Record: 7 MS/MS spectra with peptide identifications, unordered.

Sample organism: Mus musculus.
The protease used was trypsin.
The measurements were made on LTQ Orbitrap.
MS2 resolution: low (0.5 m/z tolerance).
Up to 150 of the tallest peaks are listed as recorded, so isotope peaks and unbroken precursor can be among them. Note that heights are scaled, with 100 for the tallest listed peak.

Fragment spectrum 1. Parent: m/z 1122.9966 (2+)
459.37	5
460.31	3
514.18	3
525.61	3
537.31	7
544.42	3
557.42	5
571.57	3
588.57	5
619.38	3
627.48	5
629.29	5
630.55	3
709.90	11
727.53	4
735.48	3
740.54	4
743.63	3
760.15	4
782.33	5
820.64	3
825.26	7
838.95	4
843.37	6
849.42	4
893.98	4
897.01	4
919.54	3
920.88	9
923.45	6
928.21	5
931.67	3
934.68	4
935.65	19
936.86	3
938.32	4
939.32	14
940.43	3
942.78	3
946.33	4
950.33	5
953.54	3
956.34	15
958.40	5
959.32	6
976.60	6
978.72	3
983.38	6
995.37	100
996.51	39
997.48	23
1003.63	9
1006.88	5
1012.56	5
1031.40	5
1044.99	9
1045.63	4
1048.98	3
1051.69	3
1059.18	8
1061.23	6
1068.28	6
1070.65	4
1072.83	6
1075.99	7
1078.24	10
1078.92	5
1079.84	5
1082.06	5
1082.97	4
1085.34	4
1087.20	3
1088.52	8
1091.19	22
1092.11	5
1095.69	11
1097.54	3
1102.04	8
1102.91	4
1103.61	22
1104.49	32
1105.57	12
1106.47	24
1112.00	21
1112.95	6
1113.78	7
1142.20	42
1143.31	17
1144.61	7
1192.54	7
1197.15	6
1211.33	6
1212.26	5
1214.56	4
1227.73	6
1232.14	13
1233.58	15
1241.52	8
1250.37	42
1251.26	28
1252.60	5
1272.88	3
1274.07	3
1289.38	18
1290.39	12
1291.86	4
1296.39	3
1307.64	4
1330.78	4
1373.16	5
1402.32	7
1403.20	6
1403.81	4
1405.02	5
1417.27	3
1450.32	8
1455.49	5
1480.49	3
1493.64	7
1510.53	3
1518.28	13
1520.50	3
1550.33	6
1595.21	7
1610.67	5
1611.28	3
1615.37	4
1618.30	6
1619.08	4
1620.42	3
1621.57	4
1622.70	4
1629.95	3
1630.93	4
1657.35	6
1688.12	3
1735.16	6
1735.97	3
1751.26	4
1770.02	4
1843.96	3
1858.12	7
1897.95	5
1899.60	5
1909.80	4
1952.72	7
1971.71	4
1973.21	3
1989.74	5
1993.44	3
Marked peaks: 709.90 = b(6)-H2O, 825.26 = b(7)-H2O, 928.21 = a(8), 938.32 = b(8)-H2O, 939.32 = b(8)-NH3, 940.43 = b(8)-NH3 13C, 956.34 = b(8), 995.37 = y(8), 996.51 = y(8) 13C, 1085.34 = b(9)-H2O, 1103.61 = b(9), 1142.20 = y(9), 1143.31 = y(9) 13C, 1250.37 = b(10), 1251.26 = b(10) 13C, 1289.38 = y(10), 1290.39 = y(10) 13C, 1510.53 = b(12), 1952.72 = b(16)-H2O
Proposed peptide: M(ox)SNYDTDLFM(ox)PYFEAIQK
Posterior probability: 0.90
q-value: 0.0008; Protein match: Alanine--tRNA ligase, cytoplasmic (Aars1, Q8BGQ7)

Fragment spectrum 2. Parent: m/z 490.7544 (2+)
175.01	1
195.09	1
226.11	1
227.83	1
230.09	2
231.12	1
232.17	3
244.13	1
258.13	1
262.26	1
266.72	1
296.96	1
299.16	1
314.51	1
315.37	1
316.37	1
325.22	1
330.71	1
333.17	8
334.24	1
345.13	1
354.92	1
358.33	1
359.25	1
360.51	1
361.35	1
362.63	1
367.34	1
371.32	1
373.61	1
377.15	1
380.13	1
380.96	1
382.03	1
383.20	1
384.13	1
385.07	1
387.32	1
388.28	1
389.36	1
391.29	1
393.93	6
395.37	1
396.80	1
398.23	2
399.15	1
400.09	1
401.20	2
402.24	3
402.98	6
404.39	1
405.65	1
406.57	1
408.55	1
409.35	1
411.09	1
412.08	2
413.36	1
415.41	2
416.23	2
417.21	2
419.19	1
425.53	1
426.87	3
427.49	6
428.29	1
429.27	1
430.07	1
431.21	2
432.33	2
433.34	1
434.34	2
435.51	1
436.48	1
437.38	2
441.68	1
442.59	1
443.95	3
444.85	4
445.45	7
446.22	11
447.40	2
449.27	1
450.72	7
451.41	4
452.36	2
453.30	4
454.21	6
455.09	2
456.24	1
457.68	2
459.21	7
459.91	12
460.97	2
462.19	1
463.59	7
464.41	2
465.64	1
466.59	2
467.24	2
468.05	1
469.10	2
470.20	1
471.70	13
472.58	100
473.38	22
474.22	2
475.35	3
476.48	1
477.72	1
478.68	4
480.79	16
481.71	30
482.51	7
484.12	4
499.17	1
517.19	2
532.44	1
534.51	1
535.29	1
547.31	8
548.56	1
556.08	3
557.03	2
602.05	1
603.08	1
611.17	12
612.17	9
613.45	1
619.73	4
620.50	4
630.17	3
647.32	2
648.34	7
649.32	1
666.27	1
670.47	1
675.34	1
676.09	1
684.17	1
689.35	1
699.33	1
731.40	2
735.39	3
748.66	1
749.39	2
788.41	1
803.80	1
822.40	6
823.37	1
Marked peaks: 402.24 = y(4)-H2O, 446.22 = b(4), 447.40 = b(4) 13C, 481.71 = precursor-H2O²⁺, 517.19 = y(5)-H2O, 735.39 = b(7)
Proposed peptide: FANLDSSVK
Posterior probability: 0.90
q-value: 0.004; Protein match: Ral guanine nucleotide dissociation stimulator-like 1 (Rgl1, Q60695)

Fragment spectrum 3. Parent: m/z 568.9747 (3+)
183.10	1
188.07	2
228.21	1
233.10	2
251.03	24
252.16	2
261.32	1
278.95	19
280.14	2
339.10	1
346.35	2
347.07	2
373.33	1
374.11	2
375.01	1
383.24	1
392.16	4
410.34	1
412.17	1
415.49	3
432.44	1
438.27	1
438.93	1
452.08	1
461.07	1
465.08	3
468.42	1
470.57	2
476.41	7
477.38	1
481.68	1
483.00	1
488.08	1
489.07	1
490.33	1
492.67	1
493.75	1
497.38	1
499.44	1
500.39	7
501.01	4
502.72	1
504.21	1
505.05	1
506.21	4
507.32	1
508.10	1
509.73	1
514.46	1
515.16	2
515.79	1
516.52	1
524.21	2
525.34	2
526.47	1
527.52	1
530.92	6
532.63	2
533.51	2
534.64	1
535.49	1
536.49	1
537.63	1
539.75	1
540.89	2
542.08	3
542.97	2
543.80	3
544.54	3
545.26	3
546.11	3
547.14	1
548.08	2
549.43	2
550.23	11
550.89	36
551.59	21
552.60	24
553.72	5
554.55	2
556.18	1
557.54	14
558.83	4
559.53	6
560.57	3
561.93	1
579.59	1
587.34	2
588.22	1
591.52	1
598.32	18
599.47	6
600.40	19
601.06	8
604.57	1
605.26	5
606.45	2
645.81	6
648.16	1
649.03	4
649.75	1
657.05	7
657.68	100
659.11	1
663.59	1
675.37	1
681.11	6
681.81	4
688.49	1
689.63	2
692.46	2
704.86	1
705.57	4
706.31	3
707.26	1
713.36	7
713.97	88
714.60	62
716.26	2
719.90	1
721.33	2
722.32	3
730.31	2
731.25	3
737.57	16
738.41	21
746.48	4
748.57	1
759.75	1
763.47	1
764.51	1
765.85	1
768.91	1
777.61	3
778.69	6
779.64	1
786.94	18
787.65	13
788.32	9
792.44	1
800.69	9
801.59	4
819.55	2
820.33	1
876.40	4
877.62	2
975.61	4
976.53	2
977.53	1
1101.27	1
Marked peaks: 251.03 = a(2), 278.95 = b(2), 392.16 = b(3), 500.39 = y(8)²⁺, 506.21 = b(4), 507.32 = b(4) 13C, 550.89 = y(9)²⁺, 600.40 = y(10)²⁺, 605.26 = b(5), 606.45 = b(5) 13C, 657.68 = y(11)²⁺, 706.31 = b(6), 707.26 = b(6) 13C, 713.97 = y(12)²⁺, 786.94 = y(13)-NH3²⁺ or y(13)-H2O²⁺, 876.40 = b(8)
Proposed peptide: DYLNVTAVHLFKER
Posterior probability: 0.99
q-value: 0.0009; Protein match: Coagulation factor XIII A chain (F13a1, Q8BH61)

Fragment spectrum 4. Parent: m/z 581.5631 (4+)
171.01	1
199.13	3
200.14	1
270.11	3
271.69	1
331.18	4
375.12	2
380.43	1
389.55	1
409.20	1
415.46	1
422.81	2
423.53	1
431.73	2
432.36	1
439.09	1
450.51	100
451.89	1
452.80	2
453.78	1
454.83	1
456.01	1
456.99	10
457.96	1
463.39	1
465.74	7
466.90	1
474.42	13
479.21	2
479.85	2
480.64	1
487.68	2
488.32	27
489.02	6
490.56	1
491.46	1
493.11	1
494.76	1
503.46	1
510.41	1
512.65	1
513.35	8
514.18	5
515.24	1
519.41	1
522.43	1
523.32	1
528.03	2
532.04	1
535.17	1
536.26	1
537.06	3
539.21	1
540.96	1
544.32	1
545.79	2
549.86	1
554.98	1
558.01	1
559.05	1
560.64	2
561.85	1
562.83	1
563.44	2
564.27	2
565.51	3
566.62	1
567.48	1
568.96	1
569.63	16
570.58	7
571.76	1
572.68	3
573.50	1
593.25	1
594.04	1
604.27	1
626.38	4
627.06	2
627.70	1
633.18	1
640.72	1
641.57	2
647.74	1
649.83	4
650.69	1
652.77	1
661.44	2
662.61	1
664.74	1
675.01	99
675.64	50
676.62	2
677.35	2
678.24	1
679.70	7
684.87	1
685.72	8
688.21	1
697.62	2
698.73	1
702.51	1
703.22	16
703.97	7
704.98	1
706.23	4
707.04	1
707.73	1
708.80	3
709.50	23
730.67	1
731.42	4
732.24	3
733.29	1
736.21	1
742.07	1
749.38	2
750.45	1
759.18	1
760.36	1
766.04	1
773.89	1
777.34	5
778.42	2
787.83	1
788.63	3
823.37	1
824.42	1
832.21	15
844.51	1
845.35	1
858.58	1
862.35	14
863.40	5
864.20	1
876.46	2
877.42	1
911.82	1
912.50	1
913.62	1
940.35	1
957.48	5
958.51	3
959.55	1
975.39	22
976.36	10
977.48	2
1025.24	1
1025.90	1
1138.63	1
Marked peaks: 199.13 = b(2), 270.11 = b(3), 450.51 = y(11)³⁺, 456.99 = y(7)²⁺, 488.32 = b(9)²⁺ or y(12)³⁺, 513.35 = y(8)²⁺, 569.63 = y(9)²⁺, 626.38 = y(10)²⁺, 649.83 = b(12)²⁺, 661.44 = b(6), 662.61 = b(6) 13C, 675.01 = y(11)²⁺, 703.22 = y(18)-H2O³⁺, 749.38 = y(6), 750.45 = y(6) 13C, 832.21 = y(14)²⁺, 862.35 = b(8), 863.40 = b(8) 13C, 957.48 = b(9)-H2O, 958.51 = b(9)-H2O 13C, 975.39 = b(9), 976.36 = b(9) 13C
Proposed peptide: VVAPFM(ox)SNIPLLLYPQDHPR
Posterior probability: 0.99
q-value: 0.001; Protein match: Prosaposin (Psap, Q61207)

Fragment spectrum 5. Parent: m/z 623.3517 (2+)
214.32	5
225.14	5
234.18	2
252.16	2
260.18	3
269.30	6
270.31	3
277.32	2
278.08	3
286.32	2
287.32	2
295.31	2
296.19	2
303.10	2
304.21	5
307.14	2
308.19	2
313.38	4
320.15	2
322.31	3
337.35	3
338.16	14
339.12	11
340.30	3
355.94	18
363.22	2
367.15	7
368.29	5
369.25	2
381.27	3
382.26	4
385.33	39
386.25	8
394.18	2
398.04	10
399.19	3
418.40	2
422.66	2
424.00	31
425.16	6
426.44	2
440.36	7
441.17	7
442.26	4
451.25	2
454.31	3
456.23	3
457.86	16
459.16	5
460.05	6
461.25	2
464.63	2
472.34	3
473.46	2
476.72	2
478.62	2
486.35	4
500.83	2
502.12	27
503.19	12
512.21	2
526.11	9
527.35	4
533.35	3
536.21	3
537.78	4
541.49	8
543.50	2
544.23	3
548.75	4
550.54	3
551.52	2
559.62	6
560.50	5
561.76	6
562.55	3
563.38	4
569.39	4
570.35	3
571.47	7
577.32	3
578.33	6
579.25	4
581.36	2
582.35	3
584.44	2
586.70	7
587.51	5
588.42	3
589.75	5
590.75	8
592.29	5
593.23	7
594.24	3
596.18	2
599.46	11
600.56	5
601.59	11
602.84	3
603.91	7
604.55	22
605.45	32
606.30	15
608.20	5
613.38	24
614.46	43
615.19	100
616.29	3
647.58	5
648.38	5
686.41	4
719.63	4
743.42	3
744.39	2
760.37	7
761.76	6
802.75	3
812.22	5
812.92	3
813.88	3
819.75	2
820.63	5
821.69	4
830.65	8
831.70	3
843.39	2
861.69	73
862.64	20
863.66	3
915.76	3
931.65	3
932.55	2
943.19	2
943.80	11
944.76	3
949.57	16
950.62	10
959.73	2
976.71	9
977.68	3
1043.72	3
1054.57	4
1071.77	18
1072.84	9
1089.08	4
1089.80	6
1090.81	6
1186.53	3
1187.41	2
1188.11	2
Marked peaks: 385.33 = b(3), 386.25 = b(3) 13C, 599.46 = b(5), 600.56 = b(5) 13C, 614.46 = precursor-H2O²⁺, 647.58 = y(6), 830.65 = b(8), 831.70 = b(8) 13C, 861.69 = y(8), 862.64 = y(8) 13C, 943.80 = b(9), 944.76 = b(9) 13C, 976.71 = y(9), 977.68 = y(9) 13C, 1071.77 = b(10), 1072.84 = b(10) 13C, 1089.80 = y(10)
Proposed peptide: RLDTISGSLQR
Posterior probability: 0.99
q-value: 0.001; Protein match: EMILIN-2 (Emilin2, Q8K482)

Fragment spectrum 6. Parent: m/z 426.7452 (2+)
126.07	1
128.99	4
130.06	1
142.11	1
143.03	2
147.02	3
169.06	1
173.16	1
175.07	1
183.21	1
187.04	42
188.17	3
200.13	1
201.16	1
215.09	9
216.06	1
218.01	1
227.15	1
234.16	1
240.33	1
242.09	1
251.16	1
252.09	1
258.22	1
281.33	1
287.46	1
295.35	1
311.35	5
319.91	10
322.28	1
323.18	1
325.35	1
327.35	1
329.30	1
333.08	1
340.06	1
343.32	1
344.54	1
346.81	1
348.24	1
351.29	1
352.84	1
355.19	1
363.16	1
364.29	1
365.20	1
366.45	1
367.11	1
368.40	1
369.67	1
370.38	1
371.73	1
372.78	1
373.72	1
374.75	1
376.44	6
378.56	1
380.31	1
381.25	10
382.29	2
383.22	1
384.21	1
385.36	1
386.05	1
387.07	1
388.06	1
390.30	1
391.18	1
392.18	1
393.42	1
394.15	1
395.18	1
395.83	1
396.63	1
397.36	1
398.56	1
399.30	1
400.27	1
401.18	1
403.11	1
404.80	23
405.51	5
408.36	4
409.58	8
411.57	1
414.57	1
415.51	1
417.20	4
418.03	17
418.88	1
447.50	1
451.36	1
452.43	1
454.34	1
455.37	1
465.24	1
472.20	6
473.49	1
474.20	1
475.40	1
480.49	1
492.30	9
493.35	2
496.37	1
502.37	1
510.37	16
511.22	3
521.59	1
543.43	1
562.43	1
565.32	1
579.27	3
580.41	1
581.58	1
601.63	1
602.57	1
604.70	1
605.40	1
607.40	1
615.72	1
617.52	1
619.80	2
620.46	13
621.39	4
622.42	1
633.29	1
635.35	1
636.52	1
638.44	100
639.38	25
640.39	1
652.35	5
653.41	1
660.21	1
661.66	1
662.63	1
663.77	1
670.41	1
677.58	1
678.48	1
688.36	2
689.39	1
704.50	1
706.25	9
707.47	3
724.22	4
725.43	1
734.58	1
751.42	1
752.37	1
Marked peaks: 128.99 = y(1)-H2O, 147.02 = y(1), 187.04 = a(2), 215.09 = b(2), 319.91 = y(5)²⁺, 376.44 = y(6)²⁺, 381.25 = y(3), 382.29 = y(3) 13C, 418.03 = precursor-H2O²⁺, 472.20 = b(4), 492.30 = y(4)-H2O, 493.35 = y(4)-H2O 13C, 510.37 = y(4), 511.22 = y(4) 13C, 638.44 = y(5), 639.38 = y(5) 13C, 688.36 = b(6)-H2O, 689.39 = b(6)-H2O 13C, 706.25 = b(6)
Proposed peptide: TIKEYAK
Posterior probability: 0.99
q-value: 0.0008; Protein match: Glycogen phosphorylase, liver form (Pygl, Q9ET01)

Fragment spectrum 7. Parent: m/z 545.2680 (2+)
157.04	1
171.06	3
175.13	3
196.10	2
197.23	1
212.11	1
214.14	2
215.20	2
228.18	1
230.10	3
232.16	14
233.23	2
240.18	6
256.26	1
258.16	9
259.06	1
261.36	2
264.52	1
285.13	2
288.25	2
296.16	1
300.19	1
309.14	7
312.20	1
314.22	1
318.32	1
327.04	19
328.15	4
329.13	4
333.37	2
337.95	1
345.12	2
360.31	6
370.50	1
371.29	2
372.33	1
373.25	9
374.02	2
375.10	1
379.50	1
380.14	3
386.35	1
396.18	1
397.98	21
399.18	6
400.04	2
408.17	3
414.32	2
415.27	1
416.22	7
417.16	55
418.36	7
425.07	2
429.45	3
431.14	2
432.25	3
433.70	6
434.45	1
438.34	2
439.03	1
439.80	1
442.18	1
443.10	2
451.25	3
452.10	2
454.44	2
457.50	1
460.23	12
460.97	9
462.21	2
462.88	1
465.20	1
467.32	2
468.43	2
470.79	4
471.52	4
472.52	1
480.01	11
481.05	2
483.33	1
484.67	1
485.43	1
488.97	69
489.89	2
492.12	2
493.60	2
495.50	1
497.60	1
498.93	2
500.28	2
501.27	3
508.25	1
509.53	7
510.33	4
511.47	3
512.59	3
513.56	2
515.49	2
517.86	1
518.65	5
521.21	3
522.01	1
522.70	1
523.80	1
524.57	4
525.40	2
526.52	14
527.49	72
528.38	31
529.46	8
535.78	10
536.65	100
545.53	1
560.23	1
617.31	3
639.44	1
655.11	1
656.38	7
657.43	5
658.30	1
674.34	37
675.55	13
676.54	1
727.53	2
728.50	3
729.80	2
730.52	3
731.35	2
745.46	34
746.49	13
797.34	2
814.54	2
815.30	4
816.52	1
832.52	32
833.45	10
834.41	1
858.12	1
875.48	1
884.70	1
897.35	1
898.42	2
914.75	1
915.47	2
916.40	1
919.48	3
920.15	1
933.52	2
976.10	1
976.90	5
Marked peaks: 171.06 = b(2), 175.13 = y(1), 214.14 = y(2)-H2O, 230.10 = a(3), 232.16 = y(2), 240.18 = b(3)-H2O, 258.16 = b(3), 327.04 = b(4)-H2O, 345.12 = b(4), 360.31 = y(3), 373.25 = y(7)²⁺, 416.22 = b(5), 417.16 = y(4), 418.36 = y(4) 13C, 460.23 = y(9)²⁺, 480.01 = y(10)-H2O²⁺, 488.97 = y(10)²⁺, 536.65 = precursor-H2O²⁺, 674.34 = y(6), 728.50 = y(7)-NH3, 745.46 = y(7), 746.49 = y(7) 13C, 814.54 = y(8)-H2O, 832.52 = y(8), 833.45 = y(8) 13C, 919.48 = y(9)
Proposed peptide: (ac)-AGSSAEQGKGR
Posterior probability: 0.99
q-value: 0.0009; Protein match: Isoform 2 of Cysteine--tRNA ligase, cytoplasmic (Cars1, Q9ER72-2)